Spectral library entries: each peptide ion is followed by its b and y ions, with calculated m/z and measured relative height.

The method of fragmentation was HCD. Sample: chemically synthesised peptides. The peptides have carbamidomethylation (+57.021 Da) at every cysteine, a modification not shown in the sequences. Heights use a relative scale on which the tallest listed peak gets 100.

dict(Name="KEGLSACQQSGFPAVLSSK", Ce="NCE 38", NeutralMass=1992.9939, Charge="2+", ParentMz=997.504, mz_array=np.array([147.113, 234.145, 258.145, 315.166, 321.177, 428.250, 434.261, 515.282, 533.329, 573.764, 586.320, 604.366, 647.298, 695.825, 701.419, 731.343, 746.350, 848.488, 874.409, 905.509, 992.541, 1002.467, 1089.499, 1120.600, 1146.521, 1293.589, 1408.689, 1461.679, 1566.758]), intensity_array=np.array([37, 61, 19, 6, 100, 14, 75, 3, 28, 3, 17, 10, 6, 3, 96, 4, 14, 5, 16, 14, 20, 9, 3, 4, 19, 39, 2, 7, 3]), ann=["y1", "y2", "b2", "b3", "y3", "b4", "y4", "b5", "y5", "b11 2+", "b6", "y6", "b12 2+", "b13 2+", "y7", "b14 2+", "b7", "y8", "b8", "y9", "y10", "b9", "b10", "y11", "b11", "b12", "y13", "b14", "y15"])

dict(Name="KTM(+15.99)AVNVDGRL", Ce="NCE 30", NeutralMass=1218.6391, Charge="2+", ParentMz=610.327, mz_array=np.array([230.150, 345.224, 460.251, 544.779, 546.279, 547.291, 559.320, 673.363, 772.431, 843.468, 875.429, 990.504, 1091.551]), intensity_array=np.array([11, 100, 22, 11, 22, 11, 11, 56, 33, 33, 44, 33, 33]), ann=["b2", "y3", "y4", "b10 2+", "y10 2+", "b5", "y5", "y6", "y7", "y8", "b8", "y9", "y10"])

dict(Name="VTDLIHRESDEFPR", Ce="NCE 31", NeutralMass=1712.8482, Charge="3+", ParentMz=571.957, mz_array=np.array([175.119, 201.123, 272.172, 316.150, 419.240, 429.234, 518.246, 548.283, 583.794, 586.776, 643.318, 648.315, 663.310, 699.860, 750.342, 757.373, 807.897, 879.384]), intensity_array=np.array([6, 15, 3, 12, 8, 4, 10, 22, 1, 41, 41, 2, 1, 42, 1, 100, 94, 3]), ann=["y1", "b2", "y2", "b3", "y3", "b4", "y8 2+", "y4", "b10 2+", "y9 2+", "y10 2+", "b11 2+", "y5", "y11 2+", "y6", "y12 2+", "y13 2+", "y7"])

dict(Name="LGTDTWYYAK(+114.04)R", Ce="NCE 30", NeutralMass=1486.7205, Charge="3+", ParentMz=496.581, mz_array=np.array([171.113, 175.119, 244.651, 272.160, 326.182, 387.187, 407.714, 417.257, 488.294, 500.754, 551.277, 651.357, 657.312, 659.315, 674.314, 687.826, 814.421, 837.378, 1000.500, 1101.548]), intensity_array=np.array([7, 9, 1, 2, 9, 6, 3, 16, 60, 2, 2, 100, 5, 2, 7, 4, 54, 3, 11, 3]), ann=["b2", "y1", "y3 2+", "b3", "y4 2+", "b4", "y5 2+", "y2", "y3", "y6 2+", "y7 2+", "y4", "b10 2+", "y9 2+", "b6", "y10 2+", "y5", "b7", "y6", "y7"])

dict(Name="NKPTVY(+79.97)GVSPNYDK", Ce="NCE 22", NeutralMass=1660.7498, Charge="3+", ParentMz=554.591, mz_array=np.array([147.113, 243.145, 262.140, 318.653, 362.169, 392.175, 411.703, 420.686, 425.203, 440.214, 441.246, 470.220, 513.736, 539.246, 540.314, 561.729, 611.263, 636.299, 700.816, 710.313, 723.331, 774.361, 783.344, 822.399, 840.365, 879.421, 939.434, 1026.466, 1122.450]), intensity_array=np.array([2, 8, 3, 29, 47, 8, 3, 17, 3, 3, 9, 10, 26, 5, 17, 9, 2, 71, 2, 28, 100, 7, 8, 6, 44, 20, 28, 9, 11]), ann=["y1", "b2", "y2", "y5 2+", "y6 2+", "b6 2+", "y7 2+", "b7 2+", "y3", "y8 2+", "b4", "b8 2+", "b9 2+", "y4", "b5", "y9 2+", "y10 2+", "y5", "b12 2+", "y12 2+", "y6", "y13 2+", "b6", "y7", "b7", "y8", "b8", "b9", "y9"])

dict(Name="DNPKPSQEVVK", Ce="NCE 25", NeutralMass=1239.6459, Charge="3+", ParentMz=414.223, mz_array=np.array([147.113, 173.128, 230.077, 246.181, 320.158, 327.130, 345.250, 393.721, 457.769, 474.292, 506.295, 563.317, 602.351, 639.310, 689.383, 786.436]), intensity_array=np.array([12, 2, 34, 7, 1, 2, 10, 9, 13, 21, 83, 3, 3, 2, 4, 100]), ann=["y1", "y3 2+", "b2", "y2", "b6 2+", "b3", "y3", "y7 2+", "y8 2+", "y4", "y9 2+", "y10 2+", "y5", "b6", "y6", "y7"])

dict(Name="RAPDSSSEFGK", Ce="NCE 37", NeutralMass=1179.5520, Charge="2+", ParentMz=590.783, mz_array=np.array([147.113, 204.134, 228.146, 351.203, 440.225, 527.257, 567.277, 614.289, 701.321, 741.341, 830.364, 977.432, 1034.454]), intensity_array=np.array([32, 71, 7, 33, 39, 7, 3, 11, 21, 5, 100, 12, 17]), ann=["y1", "y2", "b2", "y3", "b4", "b5", "y5", "b6", "b7", "y7", "b8", "b9", "b10"])

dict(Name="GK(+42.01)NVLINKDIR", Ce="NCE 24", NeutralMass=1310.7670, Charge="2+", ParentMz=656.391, mz_array=np.array([175.119, 228.134, 288.203, 342.177, 403.230, 441.246, 531.325, 554.330, 627.880, 645.368, 667.414, 758.452, 871.536, 970.604, 1024.579, 1084.647]), intensity_array=np.array([6, 18, 100, 12, 3, 15, 3, 8, 2, 19, 6, 21, 34, 10, 73, 21]), ann=["y1", "b2", "y2", "b3", "y3", "b4", "y4", "b5", "y10 2+", "y5", "b6", "y6", "y7", "y8", "b9", "y9"])

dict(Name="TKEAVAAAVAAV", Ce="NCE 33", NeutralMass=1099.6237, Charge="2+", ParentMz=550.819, mz_array=np.array([118.086, 189.123, 230.150, 260.160, 336.190, 359.193, 371.708, 421.243, 430.230, 456.761, 529.298, 600.335, 671.372, 742.409, 841.478, 912.515, 983.552]), intensity_array=np.array([22, 38, 4, 7, 7, 2, 25, 13, 5, 3, 10, 14, 30, 100, 42, 22, 6]), ann=["y1", "y2", "b2", "y3", "b7 2+", "b3", "b8 2+", "b9 2+", "b4", "b10 2+", "b5", "b6", "b7", "b8", "b9", "b10", "b11"])